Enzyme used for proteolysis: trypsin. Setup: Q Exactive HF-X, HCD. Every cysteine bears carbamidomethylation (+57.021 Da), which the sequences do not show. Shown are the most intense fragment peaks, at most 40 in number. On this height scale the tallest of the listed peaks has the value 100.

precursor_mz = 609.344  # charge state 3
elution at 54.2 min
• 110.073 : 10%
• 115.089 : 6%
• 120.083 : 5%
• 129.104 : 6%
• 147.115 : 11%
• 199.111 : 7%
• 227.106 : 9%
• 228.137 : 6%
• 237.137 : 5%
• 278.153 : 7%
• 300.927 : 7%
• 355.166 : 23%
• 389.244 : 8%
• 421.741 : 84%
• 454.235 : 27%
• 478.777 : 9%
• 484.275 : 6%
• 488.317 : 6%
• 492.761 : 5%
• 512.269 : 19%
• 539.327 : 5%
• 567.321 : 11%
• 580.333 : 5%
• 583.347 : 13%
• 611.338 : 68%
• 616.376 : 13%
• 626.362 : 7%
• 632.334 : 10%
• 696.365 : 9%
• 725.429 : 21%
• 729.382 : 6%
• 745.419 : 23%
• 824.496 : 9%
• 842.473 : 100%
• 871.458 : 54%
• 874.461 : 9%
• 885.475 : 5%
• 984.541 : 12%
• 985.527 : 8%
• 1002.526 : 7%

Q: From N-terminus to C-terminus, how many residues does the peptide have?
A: The peptide has 16 residues.

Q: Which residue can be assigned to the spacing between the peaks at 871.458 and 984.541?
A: Subtraction gives 113.083, which matches the residue mass of leucine or isoleucine (L/I) (113.084).

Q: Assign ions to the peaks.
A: {"y7": 842.473, "y7^2": 421.741, "b6": 611.338, "b8": 871.458, "int(PEQV)": 454.235, "int(PEQ)": 355.166, "y6": 745.419, "b5": 512.269, "a6": 583.347, "y5": 616.376, "b9": 984.541, "y1": 147.115, "int(PEQVI)": 567.321, "H immonium": 110.073, "int(PE)": 227.106, "int(PEQVIE)": 696.365, "y3": 389.244, "int(PE-CO)": 199.111, "y1-H2O": 129.104, "a5": 484.275, "y4": 488.317, "int(QV)": 228.137, "int(HV)": 237.137, "F immonium": 120.083}

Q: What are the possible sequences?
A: GGFIHVPYIPEQVIEK, 99%

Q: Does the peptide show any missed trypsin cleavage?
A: No site was missed.

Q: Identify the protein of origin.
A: Pyrrolidone-carboxylate peptidase (pcp, A0AAW8RAI6, Carnobacterium divergens), residues 161 to 176.